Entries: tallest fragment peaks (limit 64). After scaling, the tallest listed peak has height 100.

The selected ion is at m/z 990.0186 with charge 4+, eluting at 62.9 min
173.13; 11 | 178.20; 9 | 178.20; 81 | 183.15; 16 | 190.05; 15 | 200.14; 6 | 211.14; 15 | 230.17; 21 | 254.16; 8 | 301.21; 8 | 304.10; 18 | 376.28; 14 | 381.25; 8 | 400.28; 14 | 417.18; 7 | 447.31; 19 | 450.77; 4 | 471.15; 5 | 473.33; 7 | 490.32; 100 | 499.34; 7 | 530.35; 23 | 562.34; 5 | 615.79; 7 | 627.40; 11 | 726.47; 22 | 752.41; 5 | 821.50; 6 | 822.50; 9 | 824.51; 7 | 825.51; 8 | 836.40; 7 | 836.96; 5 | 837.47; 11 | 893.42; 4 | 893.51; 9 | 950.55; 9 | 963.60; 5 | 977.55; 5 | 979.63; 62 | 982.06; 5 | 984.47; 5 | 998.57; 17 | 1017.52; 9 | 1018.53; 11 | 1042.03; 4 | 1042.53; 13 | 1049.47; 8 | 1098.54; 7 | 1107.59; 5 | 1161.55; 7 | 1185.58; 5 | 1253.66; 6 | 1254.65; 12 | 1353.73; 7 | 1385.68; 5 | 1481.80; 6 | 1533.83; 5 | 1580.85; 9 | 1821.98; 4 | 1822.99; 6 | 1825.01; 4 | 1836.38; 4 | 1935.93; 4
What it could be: {"(+42.01)-M(+15.99)NLSAAHHQISLSDGNNIPLIGLGTYSDPRPVPGK(+229.16)": "90%"}
Elemental formula: C170[13C]4H279N48[15N]O54S
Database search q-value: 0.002
From protein: Aldo-keto reductase family 1 member D1 (Akr1d1, Q8VCX1)
Species: Mus musculus
Ion assignments: {"490.32": "y7^2+", "979.63": "y7", "530.35": "y3", "726.47": "y5", "230.17": "tag ion", "304.10": "b2", "998.57": "y17^2+", "190.05": "b1", "376.28": "y1", "893.51": "y15^2+", "381.25": "internal-PLIG", "615.79": "b11-H2O^2+", "1161.55": "b10", "417.18": "b3", "836.96": "y14^2+", "984.47": "b9-CH4SO"}

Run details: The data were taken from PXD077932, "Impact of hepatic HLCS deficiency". Species sampled: Mus musculus. The sample: run type: fraction series; material: liver; genotype: Hlcs floxed; time: 24 h fasted; tmt mix: eGFP-injected control and iCre-injected Hlcs liver knockout; fraction: 7. The digest was prepared with trypsin. Mass spectrometer Orbitrap Fusion Lumos, fragmentation HCD.